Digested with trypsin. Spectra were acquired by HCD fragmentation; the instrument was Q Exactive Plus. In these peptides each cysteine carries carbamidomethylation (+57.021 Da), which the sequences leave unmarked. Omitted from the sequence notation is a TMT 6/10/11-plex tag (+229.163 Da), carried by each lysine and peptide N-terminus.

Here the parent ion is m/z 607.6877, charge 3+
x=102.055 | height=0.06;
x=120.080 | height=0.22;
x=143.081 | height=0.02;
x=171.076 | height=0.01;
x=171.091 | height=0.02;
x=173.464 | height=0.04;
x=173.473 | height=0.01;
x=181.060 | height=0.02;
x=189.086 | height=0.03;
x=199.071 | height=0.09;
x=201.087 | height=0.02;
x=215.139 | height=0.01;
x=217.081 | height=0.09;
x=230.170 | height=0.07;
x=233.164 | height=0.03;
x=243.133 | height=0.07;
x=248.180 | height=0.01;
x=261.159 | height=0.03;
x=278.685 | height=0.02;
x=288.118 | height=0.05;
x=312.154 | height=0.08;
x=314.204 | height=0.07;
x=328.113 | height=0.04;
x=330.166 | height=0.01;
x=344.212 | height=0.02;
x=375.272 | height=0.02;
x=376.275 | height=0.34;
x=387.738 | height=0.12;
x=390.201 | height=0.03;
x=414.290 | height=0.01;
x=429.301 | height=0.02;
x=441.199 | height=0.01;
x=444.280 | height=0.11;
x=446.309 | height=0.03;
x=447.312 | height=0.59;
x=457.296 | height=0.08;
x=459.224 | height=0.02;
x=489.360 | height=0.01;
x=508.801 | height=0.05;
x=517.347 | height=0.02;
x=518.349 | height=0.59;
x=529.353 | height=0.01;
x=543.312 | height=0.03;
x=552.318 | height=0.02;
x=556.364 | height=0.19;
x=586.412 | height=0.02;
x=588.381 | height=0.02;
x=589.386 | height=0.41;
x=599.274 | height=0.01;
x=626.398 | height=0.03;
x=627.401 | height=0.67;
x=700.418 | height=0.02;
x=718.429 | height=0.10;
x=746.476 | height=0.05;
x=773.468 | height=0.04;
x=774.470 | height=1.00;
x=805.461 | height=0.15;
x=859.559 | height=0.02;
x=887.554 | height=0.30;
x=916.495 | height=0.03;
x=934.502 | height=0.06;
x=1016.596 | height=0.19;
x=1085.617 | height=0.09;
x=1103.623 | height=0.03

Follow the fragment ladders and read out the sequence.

The precursor has m/z 607.6877 and charge 3+, which gives a neutral mass of 1820.041 Da.

y series, read from the C-terminus, starting from water plus a proton (19.018):
y1 376.275: +357.257 = K(+229.16)
y2 447.312: +71.037 = A
y3 518.349: +71.037 = A
y4 589.386: +71.037 = A
y5 718.429: +129.043 = E
y6 805.461: +87.032 = S
y7 934.502: +129.041 = E
Gap between the last y ion and the whole peptide (MH+): 886.55 = an open gap

b series, N-terminal residue first, counted from a proton (1.007):
b1 344.212: +343.205 = N with the terminal +229.16
b2 457.296: +113.084 = L/I
b3 556.364: +99.068 = V
b4 627.401: +71.037 = A
b5 774.470: +147.069 = F
b6 887.554: +113.084 = L/I
b7 1016.596: +129.042 = E
b8 1103.623: +87.027 = S

The assignment is NIVAFLESEAAAK, and calculation gives its mass as 1820.045 Da. The steps do not tell L from I, so the letters chosen there are not shown by the ladders.

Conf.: 0.99
Fragment matches:
102.055: imm(E)
120.080: imm(F)
143.081: int AA
189.086: int ES-CO
199.071: int ES-H2O
201.087: int EA
215.139: int LE-CO
217.081: int ES
230.170: cleaved tag
233.164: int FL-CO
243.133: int LE
261.159: int FL
288.118: int SEA
312.154: int LES-H2O
330.166: int LES
344.212: b1+
376.275: y1+
390.201: int FLE
429.301: a2+
447.312: y2+
457.296: b2+
518.349: y3+
556.364: b3+
589.386: y4+
627.401: b4+
700.418: y5-H2O+
718.429: y5+
746.476: a5+
774.470: b5+
805.461: y6+
859.559: a6+
887.554: b6+
916.495: y7-H2O+
934.502: y7+
1016.596: b7+
1085.617: b8-H2O+
1103.623: b8+